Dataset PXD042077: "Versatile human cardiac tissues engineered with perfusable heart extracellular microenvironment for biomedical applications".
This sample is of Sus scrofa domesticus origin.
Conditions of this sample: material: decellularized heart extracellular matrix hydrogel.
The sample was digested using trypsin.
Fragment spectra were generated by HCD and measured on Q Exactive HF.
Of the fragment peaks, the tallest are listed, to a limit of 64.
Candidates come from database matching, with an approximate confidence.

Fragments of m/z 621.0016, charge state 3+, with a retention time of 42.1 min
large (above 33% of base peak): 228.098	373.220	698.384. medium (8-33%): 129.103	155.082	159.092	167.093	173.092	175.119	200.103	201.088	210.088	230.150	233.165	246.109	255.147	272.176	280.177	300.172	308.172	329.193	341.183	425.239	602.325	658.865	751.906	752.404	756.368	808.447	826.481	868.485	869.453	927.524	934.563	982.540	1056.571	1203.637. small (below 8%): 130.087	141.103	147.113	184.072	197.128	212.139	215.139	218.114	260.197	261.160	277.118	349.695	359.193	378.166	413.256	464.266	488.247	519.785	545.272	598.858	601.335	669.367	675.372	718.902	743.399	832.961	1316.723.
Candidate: (cam)-STLWLFETKPLDTPR 0.70
Peaks accounted for:
159.092 Imm-W
175.119 y1
197.128 int. TL-H2O
212.139 int. TK-H2O
215.139 int. TL
218.114 a2
228.098 b2-H2O
230.150 int. TK
233.165 int. LF-CO
246.109 b2
255.147 y2-NH3
261.160 int. LF
272.176 y2
277.118 int. FE
300.172 int. LW
341.183 b3-H2O
349.695 y6^2
359.193 b3
373.220 y3
378.166 int. FET
413.256 int. LWL
464.266 y8^2
488.247 y4
519.785 y9-H2O^2
545.272 b4
601.335 y5
602.325 y10^2
658.865 y11^2
698.384 y6
751.906 y12^2
752.404 y12^2 iso1
808.447 y13^2
826.481 y7
927.524 y8
1056.571 y9
1203.637 y10
1316.723 y11